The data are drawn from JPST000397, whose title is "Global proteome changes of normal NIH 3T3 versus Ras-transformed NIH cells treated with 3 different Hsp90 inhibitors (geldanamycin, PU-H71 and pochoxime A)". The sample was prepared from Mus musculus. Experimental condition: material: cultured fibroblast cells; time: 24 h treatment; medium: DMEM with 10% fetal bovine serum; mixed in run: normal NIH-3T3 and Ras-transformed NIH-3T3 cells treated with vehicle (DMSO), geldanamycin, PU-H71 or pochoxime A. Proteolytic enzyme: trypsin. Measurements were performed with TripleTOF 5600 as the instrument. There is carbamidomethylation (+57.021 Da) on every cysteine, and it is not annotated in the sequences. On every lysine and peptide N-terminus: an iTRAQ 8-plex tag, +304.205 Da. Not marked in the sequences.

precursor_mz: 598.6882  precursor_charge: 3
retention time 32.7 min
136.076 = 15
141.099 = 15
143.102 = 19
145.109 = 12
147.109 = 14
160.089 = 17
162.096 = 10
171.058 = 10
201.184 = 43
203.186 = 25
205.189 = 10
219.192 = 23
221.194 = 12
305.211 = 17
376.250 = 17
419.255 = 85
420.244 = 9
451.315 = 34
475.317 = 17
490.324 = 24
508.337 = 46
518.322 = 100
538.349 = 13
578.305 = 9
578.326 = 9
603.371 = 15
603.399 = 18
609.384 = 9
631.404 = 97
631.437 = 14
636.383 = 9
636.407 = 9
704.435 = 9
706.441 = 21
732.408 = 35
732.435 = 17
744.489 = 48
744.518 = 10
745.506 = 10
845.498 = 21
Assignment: NVLLLGEDGAGK
Probability correct: 99%
Bonds covered: 6 of 11; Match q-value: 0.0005; Protein: Cytoplasmic dynein 1 light intermediate chain 1 (Dync1li1, Q8R1Q8); Location: 69-80; Residues the ladder does not order: L5-A10
Peak annotations:
305.211: tag ion
419.255: b1
451.315: y1
490.324: a2
508.337: y2
518.322: b2
631.404: b3
744.489: b4